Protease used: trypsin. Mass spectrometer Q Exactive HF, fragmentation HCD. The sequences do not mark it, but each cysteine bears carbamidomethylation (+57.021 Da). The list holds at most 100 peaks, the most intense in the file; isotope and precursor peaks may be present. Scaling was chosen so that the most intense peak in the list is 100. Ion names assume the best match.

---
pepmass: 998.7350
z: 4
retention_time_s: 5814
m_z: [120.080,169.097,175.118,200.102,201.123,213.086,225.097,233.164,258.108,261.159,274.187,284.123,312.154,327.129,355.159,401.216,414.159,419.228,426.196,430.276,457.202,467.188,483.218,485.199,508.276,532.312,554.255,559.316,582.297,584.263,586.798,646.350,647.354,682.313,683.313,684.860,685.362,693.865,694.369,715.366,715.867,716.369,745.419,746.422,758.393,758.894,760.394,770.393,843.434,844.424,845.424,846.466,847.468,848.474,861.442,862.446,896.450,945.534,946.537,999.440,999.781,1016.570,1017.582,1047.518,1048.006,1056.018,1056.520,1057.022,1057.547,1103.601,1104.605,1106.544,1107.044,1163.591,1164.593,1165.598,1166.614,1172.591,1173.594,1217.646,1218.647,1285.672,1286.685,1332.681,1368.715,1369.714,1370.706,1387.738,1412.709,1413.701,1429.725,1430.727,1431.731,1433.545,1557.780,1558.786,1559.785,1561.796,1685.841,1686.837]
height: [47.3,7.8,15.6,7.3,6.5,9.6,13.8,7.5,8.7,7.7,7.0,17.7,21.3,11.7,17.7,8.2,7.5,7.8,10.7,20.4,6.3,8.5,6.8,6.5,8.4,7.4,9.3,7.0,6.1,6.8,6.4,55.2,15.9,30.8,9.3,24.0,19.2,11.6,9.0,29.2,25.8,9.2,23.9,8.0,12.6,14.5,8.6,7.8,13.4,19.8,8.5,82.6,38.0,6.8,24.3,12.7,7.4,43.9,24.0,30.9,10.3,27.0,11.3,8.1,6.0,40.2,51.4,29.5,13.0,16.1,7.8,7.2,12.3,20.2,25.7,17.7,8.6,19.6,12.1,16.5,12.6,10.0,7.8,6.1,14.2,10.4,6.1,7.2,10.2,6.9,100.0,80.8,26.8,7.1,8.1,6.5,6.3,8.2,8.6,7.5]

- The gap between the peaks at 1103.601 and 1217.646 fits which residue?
  Gap 114.045: asparagine (N), residue mass 114.043.

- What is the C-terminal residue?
  Arginine, i.e. R.

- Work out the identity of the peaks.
  immonium F = 120.08, internal PA = 169.10, y1 = 175.12, internal AQ = 200.10, internal VT = 201.12, internal PD = 213.09, a2 = 233.16, internal AGE = 258.11, b2 = 261.16, y2 = 274.19, internal PVD = 312.15, internal PDN = 327.13, internal PAGE = 355.16, b4-H2O = 401.22, internal PDNS = 414.16, b4 = 419.23, internal PAGEA = 426.20, y4 = 430.28, internal PAGEAG = 483.22, internal PDNSA = 485.20, b5 = 532.31, y5 = 559.32, internal PDNSAV = 584.26, b6 = 646.35, b6 M+1 = 647.35, y14++ = 715.37, y14++ M+1 = 715.87, y14++ M+2 = 716.37, y7 = 745.42, y7 M+1 = 746.42, b7 = 760.39, y15-H2O++ = 770.39, b8-NH3 = 844.42, b8-NH3 M+1 = 845.42, y8 = 846.47, y8 M+1 = 847.47, y8 M+2 = 848.47, b8 = 861.44, b8 M+1 = 862.45, y9 = 945.53, y9 M+1 = 946.54, y10 = 1016.57, y10 M+1 = 1017.58, y22++ = 1056.02, y22++ M+1 = 1056.52, y22++ M+2 = 1057.02, y11 = 1103.60, y11 M+1 = 1104.61, y23++ = 1106.54, y23++ M+1 = 1107.04, b11 = 1172.59, b11 M+1 = 1173.59, y12 = 1217.65, y12 M+1 = 1218.65, b12 = 1285.67, b12 M+1 = 1286.69, y13 = 1332.68, b13-H2O = 1368.72, b13-H2O M+1 = 1369.71, b13-H2O M+2 = 1370.71, y14-NH3 = 1412.71, y14-NH3 M+1 = 1413.70, y14 = 1429.73, y14 M+1 = 1430.73, y14 M+2 = 1431.73, y15 = 1557.78, y15 M+1 = 1558.79, y15 M+2 = 1559.79, y17 = 1685.84, y17 M+1 = 1686.84

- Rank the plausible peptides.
  IFGTINNTPVDLTFSCTPAGEAGAQPDNSAVTVSEGVVR (confidence 99%)